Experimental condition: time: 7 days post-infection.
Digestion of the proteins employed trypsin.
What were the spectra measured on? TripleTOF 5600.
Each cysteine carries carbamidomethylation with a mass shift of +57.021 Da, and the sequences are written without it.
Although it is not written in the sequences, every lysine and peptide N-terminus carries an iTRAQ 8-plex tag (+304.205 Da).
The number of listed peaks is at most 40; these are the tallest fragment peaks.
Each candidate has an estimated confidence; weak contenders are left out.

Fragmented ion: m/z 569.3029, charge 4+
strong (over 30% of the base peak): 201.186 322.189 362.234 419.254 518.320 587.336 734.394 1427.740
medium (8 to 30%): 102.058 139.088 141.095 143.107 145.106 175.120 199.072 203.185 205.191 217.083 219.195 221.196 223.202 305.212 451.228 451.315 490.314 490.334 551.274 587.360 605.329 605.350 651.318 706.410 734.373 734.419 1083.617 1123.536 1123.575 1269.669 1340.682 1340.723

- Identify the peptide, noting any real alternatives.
  GGVSEISAADKAEEFR
Chance of being right: 0.99

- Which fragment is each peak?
  175.120 = y1, 199.072 = int. SE-18, 217.083 = int. SE, 305.212 = whole tag, 322.189 = y2, 362.234 = b1, 419.254 = b2, 451.228 = y3, 490.334 = a3, 518.320 = b3, 587.336 = b4-18, 605.350 = b4, 651.318 = y5, 734.394 = b5, 1083.617 = y6, 1269.669 = y8, 1340.723 = y9, 1427.740 = y10

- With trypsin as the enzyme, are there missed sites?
  1 in total, after K11.

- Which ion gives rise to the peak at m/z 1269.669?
  m/z 1269.669, ion y8, the last 8 residues (ADKAEEFR), charge 1+.